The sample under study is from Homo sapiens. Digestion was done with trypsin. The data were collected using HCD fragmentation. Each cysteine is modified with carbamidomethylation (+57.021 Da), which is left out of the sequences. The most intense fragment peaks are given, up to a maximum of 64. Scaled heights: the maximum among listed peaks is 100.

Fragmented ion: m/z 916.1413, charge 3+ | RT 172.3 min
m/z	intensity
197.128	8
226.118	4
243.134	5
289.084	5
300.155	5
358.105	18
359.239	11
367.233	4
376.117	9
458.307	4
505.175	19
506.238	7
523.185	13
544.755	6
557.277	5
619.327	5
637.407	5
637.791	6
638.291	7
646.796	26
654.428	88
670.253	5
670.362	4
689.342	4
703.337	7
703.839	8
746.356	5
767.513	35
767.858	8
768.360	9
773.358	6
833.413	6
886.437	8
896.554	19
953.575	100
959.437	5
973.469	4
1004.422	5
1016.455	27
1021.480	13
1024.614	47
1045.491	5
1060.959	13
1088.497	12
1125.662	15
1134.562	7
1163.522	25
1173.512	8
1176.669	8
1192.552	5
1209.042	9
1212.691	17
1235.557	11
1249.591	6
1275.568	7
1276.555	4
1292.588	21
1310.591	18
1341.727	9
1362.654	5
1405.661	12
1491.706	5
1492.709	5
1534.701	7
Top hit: (+43.01)-KTFSHELSDFGLESTAGEIPVVAIR (prob. 99%)
Formula: C122H192N32O40
Calculated monoisotopic mass: 2745.3974 Da
Mass error: +1.7 ppm
Bonds covered: 16 of 24
Source protein: Protein disulfide-isomerase A3 (PDIA3, P30101)
Species: Homo sapiens
Neutral mass: 2745.402 Da
Stretches of unproven order: K1-E6, P20-V21, A23-R25
Explained peaks: {"int(PV)": 197.128, "int(EL)": 243.134, "int(GLE)": 300.155, "y(3)": 359.239, "int(PVVA)": 367.233, "y(4)": 458.307, "b(9)²⁺": 544.755, "y(6)-NH3": 637.407, "b(11)-H2O²⁺": 637.791, "b(11)-NH3²⁺": 638.291, "b(11)²⁺": 646.796, "y(6)": 654.428, "b(12)²⁺": 703.337, "b(12)²⁺ isotope": 703.839, "y(7)": 767.513, "b(13)²⁺": 767.858, "b(13)²⁺ isotope": 768.360, "b(6)": 773.358, "b(7)": 886.437, "y(8)": 896.554, "y(9)": 953.575, "b(8)": 973.469, "y(10)": 1024.614, "b(9)": 1088.497, "y(11)": 1125.662, "y(12)": 1212.691, "b(10)": 1235.557, "b(11)-NH3": 1275.568, "b(11)": 1292.588, "y(13)": 1341.727, "b(12)": 1405.661, "b(13)": 1534.701}